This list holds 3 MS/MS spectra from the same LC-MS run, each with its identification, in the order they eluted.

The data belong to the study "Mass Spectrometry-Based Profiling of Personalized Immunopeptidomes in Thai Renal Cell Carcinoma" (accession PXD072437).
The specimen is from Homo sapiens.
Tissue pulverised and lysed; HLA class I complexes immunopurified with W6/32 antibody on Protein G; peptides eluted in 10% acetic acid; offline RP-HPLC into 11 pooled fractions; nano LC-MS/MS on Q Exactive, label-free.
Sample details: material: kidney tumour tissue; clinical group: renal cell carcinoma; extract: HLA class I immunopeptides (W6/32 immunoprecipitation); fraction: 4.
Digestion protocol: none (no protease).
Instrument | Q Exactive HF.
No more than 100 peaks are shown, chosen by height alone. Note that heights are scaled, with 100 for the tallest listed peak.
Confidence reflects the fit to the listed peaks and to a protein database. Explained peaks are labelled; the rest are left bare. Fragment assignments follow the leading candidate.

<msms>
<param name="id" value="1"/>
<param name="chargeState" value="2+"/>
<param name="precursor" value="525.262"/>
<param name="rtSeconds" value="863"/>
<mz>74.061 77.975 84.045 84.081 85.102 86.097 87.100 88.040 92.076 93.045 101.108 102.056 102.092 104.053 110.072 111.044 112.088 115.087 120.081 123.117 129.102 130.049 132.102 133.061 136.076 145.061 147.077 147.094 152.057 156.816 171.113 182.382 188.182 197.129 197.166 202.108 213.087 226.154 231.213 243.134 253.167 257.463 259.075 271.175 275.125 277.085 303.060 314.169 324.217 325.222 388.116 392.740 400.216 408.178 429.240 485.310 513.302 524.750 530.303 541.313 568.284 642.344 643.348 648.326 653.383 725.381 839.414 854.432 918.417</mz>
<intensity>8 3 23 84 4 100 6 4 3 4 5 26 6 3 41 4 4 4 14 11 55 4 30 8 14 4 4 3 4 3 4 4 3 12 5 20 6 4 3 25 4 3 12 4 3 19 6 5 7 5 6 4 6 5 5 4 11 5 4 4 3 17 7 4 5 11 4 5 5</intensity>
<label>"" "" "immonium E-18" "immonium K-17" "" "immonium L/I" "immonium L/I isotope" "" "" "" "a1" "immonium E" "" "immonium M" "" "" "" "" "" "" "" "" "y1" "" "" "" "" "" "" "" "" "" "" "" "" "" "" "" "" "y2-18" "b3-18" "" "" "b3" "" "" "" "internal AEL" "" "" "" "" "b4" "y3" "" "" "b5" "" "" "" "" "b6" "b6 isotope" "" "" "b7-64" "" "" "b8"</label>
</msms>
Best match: KAAELEM(+15.99)EL, confident, 98%
Backbone bonds with an ion: 5 of 8; Observed mass: 1048.509 Da

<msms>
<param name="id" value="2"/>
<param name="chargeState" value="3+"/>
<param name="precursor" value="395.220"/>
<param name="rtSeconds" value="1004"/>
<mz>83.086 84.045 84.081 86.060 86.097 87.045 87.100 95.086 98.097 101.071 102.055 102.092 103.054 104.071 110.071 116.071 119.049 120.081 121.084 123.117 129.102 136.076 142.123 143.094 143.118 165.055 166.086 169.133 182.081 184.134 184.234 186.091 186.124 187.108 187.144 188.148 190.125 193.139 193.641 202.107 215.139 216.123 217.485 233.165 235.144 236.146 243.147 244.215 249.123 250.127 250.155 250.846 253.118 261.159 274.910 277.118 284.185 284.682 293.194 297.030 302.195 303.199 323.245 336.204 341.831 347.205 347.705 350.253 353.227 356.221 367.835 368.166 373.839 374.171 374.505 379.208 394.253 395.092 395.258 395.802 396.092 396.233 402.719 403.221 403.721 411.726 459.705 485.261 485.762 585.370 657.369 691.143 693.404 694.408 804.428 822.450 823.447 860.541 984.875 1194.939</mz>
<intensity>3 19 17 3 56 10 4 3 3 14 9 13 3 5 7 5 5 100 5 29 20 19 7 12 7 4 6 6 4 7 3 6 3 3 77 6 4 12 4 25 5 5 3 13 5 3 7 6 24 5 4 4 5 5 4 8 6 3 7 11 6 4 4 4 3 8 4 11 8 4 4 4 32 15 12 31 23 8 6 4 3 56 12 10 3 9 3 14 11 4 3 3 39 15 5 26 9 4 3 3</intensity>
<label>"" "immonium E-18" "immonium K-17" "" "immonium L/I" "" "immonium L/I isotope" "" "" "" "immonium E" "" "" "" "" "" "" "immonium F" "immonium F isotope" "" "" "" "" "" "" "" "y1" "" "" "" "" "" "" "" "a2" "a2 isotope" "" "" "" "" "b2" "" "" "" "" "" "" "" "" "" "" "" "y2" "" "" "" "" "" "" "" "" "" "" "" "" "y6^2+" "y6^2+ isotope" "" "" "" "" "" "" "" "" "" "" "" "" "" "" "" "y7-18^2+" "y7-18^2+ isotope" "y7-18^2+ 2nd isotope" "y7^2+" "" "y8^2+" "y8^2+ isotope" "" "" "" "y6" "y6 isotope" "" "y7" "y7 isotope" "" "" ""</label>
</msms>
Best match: TLFEGKRVSF, confident, 99%
Backbone bonds with an ion: 5 of 9; Observed mass: 1182.638 Da

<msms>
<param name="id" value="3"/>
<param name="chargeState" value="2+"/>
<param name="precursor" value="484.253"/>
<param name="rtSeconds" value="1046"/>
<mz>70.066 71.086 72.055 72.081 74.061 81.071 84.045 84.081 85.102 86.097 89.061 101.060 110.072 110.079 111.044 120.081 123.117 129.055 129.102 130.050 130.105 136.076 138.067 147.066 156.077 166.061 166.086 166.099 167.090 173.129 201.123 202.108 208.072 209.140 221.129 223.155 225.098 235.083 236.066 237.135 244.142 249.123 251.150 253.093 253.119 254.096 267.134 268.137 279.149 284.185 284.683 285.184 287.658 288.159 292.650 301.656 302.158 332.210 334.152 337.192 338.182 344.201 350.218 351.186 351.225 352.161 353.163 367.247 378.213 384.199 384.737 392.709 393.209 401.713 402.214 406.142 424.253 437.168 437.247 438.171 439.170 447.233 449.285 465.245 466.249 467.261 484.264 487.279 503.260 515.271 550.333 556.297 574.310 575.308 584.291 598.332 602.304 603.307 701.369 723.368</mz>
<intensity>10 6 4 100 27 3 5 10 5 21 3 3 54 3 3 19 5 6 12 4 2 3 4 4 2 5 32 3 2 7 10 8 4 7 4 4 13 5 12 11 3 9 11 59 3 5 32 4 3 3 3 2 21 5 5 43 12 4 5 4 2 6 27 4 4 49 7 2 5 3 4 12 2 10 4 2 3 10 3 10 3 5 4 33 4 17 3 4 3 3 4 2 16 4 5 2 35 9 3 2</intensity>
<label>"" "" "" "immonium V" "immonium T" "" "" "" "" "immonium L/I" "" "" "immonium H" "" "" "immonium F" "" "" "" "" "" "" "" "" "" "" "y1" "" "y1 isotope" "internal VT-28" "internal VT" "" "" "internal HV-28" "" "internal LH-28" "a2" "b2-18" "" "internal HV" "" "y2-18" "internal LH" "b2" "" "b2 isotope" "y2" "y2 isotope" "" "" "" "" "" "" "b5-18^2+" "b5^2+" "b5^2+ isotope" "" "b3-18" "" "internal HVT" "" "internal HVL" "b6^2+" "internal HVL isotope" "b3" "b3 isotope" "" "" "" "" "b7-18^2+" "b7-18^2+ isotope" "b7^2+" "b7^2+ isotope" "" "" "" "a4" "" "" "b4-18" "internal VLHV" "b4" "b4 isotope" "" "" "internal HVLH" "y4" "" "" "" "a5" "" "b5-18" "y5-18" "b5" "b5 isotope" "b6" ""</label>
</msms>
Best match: DHVLHVTF, fairly confident, 95%
Backbone bonds with an ion: 6 of 7; Observed mass: 966.491 Da